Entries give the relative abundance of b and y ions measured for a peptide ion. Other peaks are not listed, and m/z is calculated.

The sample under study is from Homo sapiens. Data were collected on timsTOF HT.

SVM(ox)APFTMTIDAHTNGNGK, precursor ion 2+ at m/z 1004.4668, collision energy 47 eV
334.143:85 [b3+]
405.180:85 [b4+]
489.242:82 [y5+]
502.233:49 [b5+]
590.289:54 [y6+]
727.348:87 [y7+]
750.349:100 [b7+]
798.385:44 [y8+]
982.437:62 [b9+]
1026.496:89 [y10+]
1127.544:39 [y11+]
1603.753:81 [y15+]

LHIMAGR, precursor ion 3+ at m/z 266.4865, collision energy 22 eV
232.140:61 [y2+]
251.150:79 [b2+]
303.178:100 [y3+]
364.234:65 [b3+]
434.218:95 [y4+]
547.302:47 [y5+]

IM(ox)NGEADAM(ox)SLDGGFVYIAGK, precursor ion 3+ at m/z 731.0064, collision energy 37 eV
204.134:5 [y2+]
261.127:16 [b2+]
275.171:47 [y3+]
375.170:18 [b3+]
388.255:46 [y4+]
399.231:10 [y7++]
432.191:17 [b4+]
456.253:8 [y9++]
551.319:82 [y5+]
561.234:21 [b5+]
570.308:9 [y11++]
613.824:6 [y12++]
632.271:18 [b6+]
650.387:35 [y6+]
687.342:11 [y13++]
722.861:6 [y14++]
747.298:90 [b7+]
797.456:20 [y7+]
818.335:62 [b8+]
854.477:35 [y8+]
880.414:7 [y17++]
911.499:58 [y9+]
965.370:22 [b9+]
965.946:8 [y19++]
1026.526:100 [y10+]
1039.464:5 [y20++]
1052.402:20 [b10+]
1139.609:16 [y11+]
1165.486:5 [b11+]
1226.642:9 [y12+]
1280.513:5 [b12+]
1373.677:4 [y13+]
1394.556:5 [b14+]
1541.625:5 [b15+]

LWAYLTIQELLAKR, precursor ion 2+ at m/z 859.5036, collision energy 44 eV
300.171:100 [b2+]
303.214:49 [y2+]
371.208:42 [b3+]
374.251:40 [y3+]
487.335:28 [y4+]
534.271:56 [b4+]
600.419:22 [y5+]
647.355:50 [b5+]
729.462:45 [y6+]
857.520:47 [y7+]
970.604:39 [y8+]
1071.652:84 [y9+]
1184.736:25 [y10+]
1347.799:22 [y11+]
1418.837:30 [y12+]